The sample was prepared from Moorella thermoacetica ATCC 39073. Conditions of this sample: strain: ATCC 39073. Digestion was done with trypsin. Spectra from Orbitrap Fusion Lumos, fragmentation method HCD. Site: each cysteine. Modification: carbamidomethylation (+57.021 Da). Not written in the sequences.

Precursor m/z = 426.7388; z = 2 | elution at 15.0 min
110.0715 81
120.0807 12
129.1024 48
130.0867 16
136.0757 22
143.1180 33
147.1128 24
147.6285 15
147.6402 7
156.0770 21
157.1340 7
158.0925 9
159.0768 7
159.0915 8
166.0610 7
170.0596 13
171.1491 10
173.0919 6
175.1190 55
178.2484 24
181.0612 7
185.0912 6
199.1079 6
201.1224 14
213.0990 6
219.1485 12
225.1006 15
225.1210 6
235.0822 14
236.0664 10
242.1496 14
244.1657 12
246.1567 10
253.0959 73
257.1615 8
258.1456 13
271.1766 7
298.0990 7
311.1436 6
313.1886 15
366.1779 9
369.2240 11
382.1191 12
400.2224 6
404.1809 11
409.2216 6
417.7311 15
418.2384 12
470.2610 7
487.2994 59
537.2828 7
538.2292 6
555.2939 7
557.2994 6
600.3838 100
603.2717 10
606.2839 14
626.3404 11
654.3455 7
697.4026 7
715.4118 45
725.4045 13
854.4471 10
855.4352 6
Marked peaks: immonium H = 110.0715; y1-NH3 = 158.0925; y1 = 175.1190; a2 = 225.1006; b2-H2O = 235.0822; internal QL = 242.1496; b2 = 253.0959; y2-NH3 = 271.1766; internal IAQ = 313.1886; b3 = 366.1779; y6^2 = 369.2240; precursor-H2O^2 = 417.7311; y4 = 487.2994; y5 = 600.3838
Interpretation: DHIAQLR - 95%
Modifications: none
Formula: C36H61N13O11
Precursor mass error: +2.0 ppm
Matched intensity: 44%
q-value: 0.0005
Observed mass: 851.463 Da
Residues whose order the peaks leave open: A4-L6